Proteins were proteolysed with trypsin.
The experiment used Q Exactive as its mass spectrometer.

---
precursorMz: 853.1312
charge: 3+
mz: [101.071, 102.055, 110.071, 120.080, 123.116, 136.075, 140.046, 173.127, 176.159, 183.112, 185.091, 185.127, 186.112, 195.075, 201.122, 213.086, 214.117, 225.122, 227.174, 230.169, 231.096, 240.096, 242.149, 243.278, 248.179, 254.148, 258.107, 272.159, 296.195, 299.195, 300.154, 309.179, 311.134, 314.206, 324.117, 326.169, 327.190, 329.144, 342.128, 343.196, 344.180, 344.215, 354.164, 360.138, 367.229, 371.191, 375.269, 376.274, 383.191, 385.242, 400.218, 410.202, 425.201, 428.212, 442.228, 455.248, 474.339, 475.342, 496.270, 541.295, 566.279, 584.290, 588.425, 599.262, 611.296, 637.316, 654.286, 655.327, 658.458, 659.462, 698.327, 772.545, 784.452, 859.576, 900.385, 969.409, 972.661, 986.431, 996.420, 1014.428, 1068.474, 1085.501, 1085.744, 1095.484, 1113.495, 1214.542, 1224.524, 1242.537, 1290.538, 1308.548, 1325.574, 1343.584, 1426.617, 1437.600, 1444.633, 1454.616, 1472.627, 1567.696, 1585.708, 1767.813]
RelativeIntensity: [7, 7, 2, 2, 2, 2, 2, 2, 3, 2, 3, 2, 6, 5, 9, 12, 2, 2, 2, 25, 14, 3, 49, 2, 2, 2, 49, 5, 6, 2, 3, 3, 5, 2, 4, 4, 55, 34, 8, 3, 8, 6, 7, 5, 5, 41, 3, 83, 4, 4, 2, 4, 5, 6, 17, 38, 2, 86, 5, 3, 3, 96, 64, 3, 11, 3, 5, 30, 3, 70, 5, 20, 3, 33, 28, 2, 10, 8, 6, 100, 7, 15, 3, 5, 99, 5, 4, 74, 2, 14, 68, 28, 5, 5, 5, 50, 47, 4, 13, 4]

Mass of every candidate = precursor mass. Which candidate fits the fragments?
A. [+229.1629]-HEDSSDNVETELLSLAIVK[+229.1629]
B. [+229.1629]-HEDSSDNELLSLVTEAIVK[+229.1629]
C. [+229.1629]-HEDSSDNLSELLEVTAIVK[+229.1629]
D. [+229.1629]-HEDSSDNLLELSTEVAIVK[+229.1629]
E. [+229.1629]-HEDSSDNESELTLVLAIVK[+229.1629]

Answer: A
How many b and y ions does each candidate match? 19 for A, 10 for B, 13 for C, 10 for D and 13 for E.

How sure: 99%
Peak labels: {"y(1)+": 376.274, "y(2)+": 475.342, "y(3)+": 588.425, "y(4)+": 659.462, "y(5)+": 772.545, "y(6)+": 859.576, "y(7)+": 972.661, "y(8)+": 1085.744, "b(1)+": 367.229, "b(2)+": 496.270, "b(3)+": 611.296, "b(4)+": 698.327, "b(6)+": 900.385, "b(7)+": 1014.428, "b(8)+": 1113.495, "b(9)+": 1242.537, "b(10)+": 1343.584, "b(11)+": 1472.627, "b(12)+": 1585.708, "b(7)-H2O+": 996.420, "b(8)-H2O+": 1095.484, "b(9)-H2O+": 1224.524, "b(10)-H2O+": 1325.574, "b(11)-H2O+": 1454.616, "b(12)-H2O+": 1567.696, "b(14)-H2O+": 1767.813, "a(7)+": 986.431, "a(8)+": 1085.501, "a(9)+": 1214.542, "a(11)+": 1444.633, "internal LS-CO": 173.127, "internal LS-H2O": 183.112, "internal LA": 185.127, "internal LS": 201.122, "internal ET-H2O": 213.086, "internal NV": 214.117, "internal LL": 227.174, "internal ET": 231.096, "internal SLA-H2O": 254.148, "internal SLA": 272.159, "internal LLS-H2O": 296.195, "internal LLS": 314.206, "internal TEL-H2O": 326.169, "internal DNV": 329.144, "internal ETE-H2O": 342.128, "internal TEL": 344.180, "internal ETE": 360.138, "internal LSLA": 385.242, "E immonium": 102.055, "H immonium": 110.071, "intact tag": 230.169}